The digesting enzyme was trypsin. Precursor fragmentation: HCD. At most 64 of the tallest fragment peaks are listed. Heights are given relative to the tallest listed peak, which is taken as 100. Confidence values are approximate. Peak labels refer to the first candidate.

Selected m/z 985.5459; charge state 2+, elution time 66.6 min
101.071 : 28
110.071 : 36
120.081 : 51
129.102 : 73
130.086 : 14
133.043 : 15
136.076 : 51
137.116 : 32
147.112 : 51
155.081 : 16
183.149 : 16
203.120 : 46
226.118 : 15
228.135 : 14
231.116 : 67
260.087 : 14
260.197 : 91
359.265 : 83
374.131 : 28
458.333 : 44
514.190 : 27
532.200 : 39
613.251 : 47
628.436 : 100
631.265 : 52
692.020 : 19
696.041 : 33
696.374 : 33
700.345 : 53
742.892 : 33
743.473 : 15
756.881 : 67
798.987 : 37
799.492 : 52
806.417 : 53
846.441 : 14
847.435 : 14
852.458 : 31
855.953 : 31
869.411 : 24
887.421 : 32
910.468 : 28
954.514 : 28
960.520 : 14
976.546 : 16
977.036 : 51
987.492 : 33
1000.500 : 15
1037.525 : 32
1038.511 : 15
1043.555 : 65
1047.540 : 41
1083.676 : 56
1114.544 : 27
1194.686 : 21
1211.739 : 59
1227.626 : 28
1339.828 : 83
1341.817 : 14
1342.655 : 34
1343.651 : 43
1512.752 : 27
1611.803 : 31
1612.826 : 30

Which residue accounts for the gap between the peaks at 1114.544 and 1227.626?
The difference is 113.082, which corresponds to leucine or isoleucine (L/I), residue mass 113.084.

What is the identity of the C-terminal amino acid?
That is lysine (K).

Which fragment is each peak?
628.436 -> y6, 260.197 -> y2, 1339.828 -> y12, 359.265 -> y3, 129.102 -> y1-H2O, 756.881 -> b16++, 1211.739 -> y11, 1083.676 -> y10, 806.417 -> b17++, 700.345 -> b15++, 799.492 -> y15++ iso1, 631.265 -> b8, 977.036 -> p-NH3++, 147.112 -> y1, 613.251 -> b8-H2O, 458.333 -> y4, 1343.651 -> b14 iso1, 532.200 -> b7, 798.987 -> y15++, 1342.655 -> b14, 887.421 -> b10, 855.953 -> b18++, 101.071 -> Imm-Q, 1227.626 -> b13, 374.131 -> b5, 1114.544 -> b12, 514.190 -> b7-H2O, 1512.752 -> b16, 869.411 -> b10-H2O, 976.546 -> p-H2O++, 743.473 -> y7, 260.087 -> internal SGD, 847.435 -> b18-NH3++, 228.135 -> internal QV, 130.086 -> y1-NH3

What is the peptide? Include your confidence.
GGSGDSAVKQVQIDGLVVLK
Conf.: 99%

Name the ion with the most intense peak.
The peak at m/z 628.436 is assigned to y6, which represents the last 6 residues (GLVVLK), charge 1+.

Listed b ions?
b5, b7, b8, b10, b12, b13, b14, b15, b16, b17 and b18.